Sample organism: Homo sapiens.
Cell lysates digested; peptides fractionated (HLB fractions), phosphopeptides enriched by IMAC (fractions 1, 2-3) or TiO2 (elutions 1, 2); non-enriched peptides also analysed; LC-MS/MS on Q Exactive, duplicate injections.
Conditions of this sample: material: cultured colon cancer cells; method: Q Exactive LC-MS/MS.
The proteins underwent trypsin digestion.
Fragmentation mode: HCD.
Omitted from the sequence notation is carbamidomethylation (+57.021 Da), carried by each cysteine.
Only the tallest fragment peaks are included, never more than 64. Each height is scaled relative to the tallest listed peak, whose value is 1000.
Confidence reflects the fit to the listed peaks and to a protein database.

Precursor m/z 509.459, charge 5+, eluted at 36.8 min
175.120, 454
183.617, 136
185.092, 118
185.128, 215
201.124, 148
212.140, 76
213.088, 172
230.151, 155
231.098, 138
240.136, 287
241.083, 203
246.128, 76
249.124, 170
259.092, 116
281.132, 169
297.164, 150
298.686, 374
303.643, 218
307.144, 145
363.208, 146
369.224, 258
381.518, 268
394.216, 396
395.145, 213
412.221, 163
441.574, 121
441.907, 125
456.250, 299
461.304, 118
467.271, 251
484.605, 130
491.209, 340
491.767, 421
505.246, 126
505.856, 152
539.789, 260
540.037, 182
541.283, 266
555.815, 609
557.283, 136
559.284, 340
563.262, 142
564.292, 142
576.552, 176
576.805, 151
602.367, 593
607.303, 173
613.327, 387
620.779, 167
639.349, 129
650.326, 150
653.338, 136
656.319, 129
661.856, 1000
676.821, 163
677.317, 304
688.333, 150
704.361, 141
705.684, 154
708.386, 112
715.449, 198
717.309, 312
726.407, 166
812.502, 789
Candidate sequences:
- EATKFEEEEKPDKAWEARPPR, probability 0.99
PTMs: none
Backbone bonds with an ion: 9 of 20
Protein match: Protein PRRC2B (PRRC2B, Q5JSZ5)
Residues: 1016-1036
Organism: Homo sapiens
Peak identities:
175.120, 454 = y1
183.617, 136 = ?
185.092, 118 = ?
185.128, 215 = ?
201.124, 148 = ?
212.140, 76 = ?
213.088, 172 = ?
230.151, 155 = ?
231.098, 138 = ?
240.136, 287 = ?
241.083, 203 = ?
246.128, 76 = ?
249.124, 170 = ?
259.092, 116 = ?
281.132, 169 = ?
297.164, 150 = ?
298.686, 374 = y5 2+
303.643, 218 = ?
307.144, 145 = ?
363.208, 146 = y6 2+
369.224, 258 = y3
381.518, 268 = ?
394.216, 396 = ?
395.145, 213 = ?
412.221, 163 = b4-H2O
441.574, 121 = y11 3+
441.907, 125 = y11 3+ isotope
456.250, 299 = y7 2+
461.304, 118 = ?
467.271, 251 = ?
484.605, 130 = ?
491.209, 340 = ?
491.767, 421 = y8 2+
505.246, 126 = ?
505.856, 152 = precursor-H2O 5+
539.789, 260 = ?
540.037, 182 = ?
541.283, 266 = ?
555.815, 609 = y9 2+
557.283, 136 = ?
559.284, 340 = b5-H2O
563.262, 142 = ?
564.292, 142 = ?
576.552, 176 = ?
576.805, 151 = ?
602.367, 593 = ?
607.303, 173 = ?
613.327, 387 = y10 2+
620.779, 167 = ?
639.349, 129 = ?
650.326, 150 = ?
653.338, 136 = y11-NH3 2+
656.319, 129 = ?
661.856, 1000 = y11 2+
676.821, 163 = ?
677.317, 304 = ?
688.333, 150 = b6-H2O
704.361, 141 = ?
705.684, 154 = ?
708.386, 112 = y6-NH3
715.449, 198 = ?
717.309, 312 = ?
726.407, 166 = ?
812.502, 789 = ?